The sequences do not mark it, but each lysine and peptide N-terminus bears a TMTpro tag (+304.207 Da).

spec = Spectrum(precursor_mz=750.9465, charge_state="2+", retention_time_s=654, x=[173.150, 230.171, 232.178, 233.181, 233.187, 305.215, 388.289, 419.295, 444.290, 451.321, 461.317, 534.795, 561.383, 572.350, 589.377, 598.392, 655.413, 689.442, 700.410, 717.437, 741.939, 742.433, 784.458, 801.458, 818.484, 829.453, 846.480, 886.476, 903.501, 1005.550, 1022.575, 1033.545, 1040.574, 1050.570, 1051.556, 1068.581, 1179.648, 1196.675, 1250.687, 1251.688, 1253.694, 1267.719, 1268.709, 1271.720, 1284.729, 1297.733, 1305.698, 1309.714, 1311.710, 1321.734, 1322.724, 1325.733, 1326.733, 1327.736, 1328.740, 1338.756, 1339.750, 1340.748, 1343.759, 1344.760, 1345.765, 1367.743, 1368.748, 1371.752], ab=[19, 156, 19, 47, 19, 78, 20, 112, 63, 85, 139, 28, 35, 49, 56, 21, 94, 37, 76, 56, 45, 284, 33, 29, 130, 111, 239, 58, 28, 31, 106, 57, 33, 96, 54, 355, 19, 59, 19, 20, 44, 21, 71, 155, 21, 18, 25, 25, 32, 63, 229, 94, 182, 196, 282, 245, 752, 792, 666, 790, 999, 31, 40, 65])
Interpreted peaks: [(451.321, "y1 +K"), (598.392, "y2 +F"), (655.413, "y3 +G"), (784.458, "y4 +E"), (1040.574, "y6 +QQ"), (461.317, "b1 +R"), (589.377, "b2 +Q"), (717.437, "b3 +Q"), (846.480, "b4 +E"), (903.501, "b5 +G"), (1050.570, "b6 +F"), (572.350, "b2-17"), (700.410, "b3-17"), (829.453, "b4-17"), (886.476, "b5-17"), (1033.545, "b6-17"), (561.383, "a2"), (689.442, "a3"), (818.484, "a4"), (1022.575, "a6"), (741.939, "precursor-18(2+)"), (742.433, "precursor-17(2+)"), (305.215, "cleaved tag")]
Candidates:
1. RQQEGFK (0.99)
Elemental formula: C54[13C]14H111N15[15N]4O18
Calculated monoisotopic mass: 1499.8706 Da
Intensity explained: 22%
Species: Mus musculus
Observed mass: 1499.878 Da
Order not fixed by the main ion series: none

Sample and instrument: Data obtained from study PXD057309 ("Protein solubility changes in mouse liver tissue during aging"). The sample analysed here came from Mus musculus. The study examines how protein solubility changes in mouse liver with age, profiling soluble and insoluble (insolubilome) protein fractions. Liver tissue fractions from mice of different ages were TMT 18-plex labelled, pooled and fractionated, so each run holds all conditions. Sample details: run type: fraction series; material: liver; fraction: 40. The digesting enzyme was trypsin. MS2 spectra: HCD, acquired on Orbitrap Exploris 480.